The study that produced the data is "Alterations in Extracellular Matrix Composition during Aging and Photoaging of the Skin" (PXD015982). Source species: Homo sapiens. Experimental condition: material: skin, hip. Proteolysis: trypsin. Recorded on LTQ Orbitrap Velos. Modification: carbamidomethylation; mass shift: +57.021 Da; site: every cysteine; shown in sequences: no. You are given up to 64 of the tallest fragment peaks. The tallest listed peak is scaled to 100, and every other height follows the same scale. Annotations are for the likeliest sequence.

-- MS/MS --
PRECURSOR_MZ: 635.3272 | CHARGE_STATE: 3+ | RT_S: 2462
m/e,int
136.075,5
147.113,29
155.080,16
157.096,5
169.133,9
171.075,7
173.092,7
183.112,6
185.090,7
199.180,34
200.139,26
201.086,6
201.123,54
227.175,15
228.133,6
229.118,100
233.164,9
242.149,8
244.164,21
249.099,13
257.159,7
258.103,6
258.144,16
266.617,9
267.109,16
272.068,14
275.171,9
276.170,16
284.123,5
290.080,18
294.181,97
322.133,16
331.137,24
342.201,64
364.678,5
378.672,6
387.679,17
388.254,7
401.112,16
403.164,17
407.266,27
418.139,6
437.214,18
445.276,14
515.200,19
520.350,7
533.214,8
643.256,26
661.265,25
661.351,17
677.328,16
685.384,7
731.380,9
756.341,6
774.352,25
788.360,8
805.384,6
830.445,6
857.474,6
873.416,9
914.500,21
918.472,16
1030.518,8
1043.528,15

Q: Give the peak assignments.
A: 147.113 y1+ +K | 275.171 y2+ +Q | 388.254 y3+ +I | 677.328 y5+ +CE | 805.384 y6+ +Q | 918.472 y7+ +L | 267.109 b2+ +EH | 533.214 b4+ +EH | 661.265 b5+ +Q | 331.137 b5++ | 774.352 b6+ +L | 387.679 b6++ | 873.416 b7+ +V | 437.214 b7++ | 257.159 y2-H2O+ | 258.144 y2-NH3+ | 788.360 y6-NH3+ | 249.099 b2-H2O+ | 515.200 b4-H2O+ | 258.103 b4-H2O++ | 643.256 b5-H2O+ | 322.133 b5-H2O++ | 756.341 b6-H2O+ | 378.672 b6-H2O++ | 403.164 int(CEI) | 418.139 int(QCE)

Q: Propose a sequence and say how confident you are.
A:
1) EHEHQLVLLQCEIQK	very strong, 99%

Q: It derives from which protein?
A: Isoform 3 of Dystonin (DST, Q03001-3), residues 1855 to 1869.